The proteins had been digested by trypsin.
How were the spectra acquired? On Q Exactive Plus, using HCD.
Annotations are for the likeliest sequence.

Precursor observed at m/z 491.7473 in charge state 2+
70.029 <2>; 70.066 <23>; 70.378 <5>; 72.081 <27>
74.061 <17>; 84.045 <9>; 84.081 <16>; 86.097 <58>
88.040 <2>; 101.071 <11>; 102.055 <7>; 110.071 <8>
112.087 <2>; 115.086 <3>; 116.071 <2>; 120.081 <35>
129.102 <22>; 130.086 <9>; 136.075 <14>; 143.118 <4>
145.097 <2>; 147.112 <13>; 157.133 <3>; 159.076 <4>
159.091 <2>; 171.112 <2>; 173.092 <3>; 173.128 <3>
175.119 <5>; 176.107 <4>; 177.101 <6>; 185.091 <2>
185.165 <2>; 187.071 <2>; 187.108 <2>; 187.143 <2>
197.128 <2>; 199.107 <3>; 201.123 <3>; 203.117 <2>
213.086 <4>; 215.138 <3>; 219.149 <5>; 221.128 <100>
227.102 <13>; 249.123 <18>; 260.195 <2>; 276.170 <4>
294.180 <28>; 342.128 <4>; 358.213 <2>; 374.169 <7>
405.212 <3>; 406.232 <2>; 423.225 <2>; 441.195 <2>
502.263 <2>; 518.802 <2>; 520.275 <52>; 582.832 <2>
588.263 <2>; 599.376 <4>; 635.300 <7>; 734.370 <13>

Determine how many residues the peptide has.
Peptide length = 8 residues.

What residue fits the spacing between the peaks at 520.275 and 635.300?
A residue mass of 115.027, that of aspartate (D), matches the observed gap of 115.025.

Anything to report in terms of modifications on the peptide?
The answer is no.

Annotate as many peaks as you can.
70.066 imm(P), 72.081 imm(V), 74.061 a1, 84.045 imm(E-18), 84.081 imm(K-17), 88.040 imm(D), 102.055 imm(E), 120.081 imm(F), 129.102 y1-18, 130.086 y1-17, 147.112 y1, 185.091 internal DP-28, 199.107 internal PE-28, 213.086 internal DP, 221.128 a2, 227.102 internal PE, 249.123 b2, 276.170 y2-18, 294.180 y2, 342.128 internal DPE, 374.169 internal PEF, 405.212 y3-18, 423.225 y3, 441.195 internal VDPE, 502.263 y4-18, 520.275 y4, 635.300 y5, 734.370 y6

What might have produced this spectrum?
TFVDPEFK
Conf.: 99%

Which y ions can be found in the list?
y1, y2, y3, y4, y5 and y6.

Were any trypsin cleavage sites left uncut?
Missed sites: 0.

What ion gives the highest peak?
m/z 221.128, ion a2, the first 2 residues (TF), charge 1+, minus CO.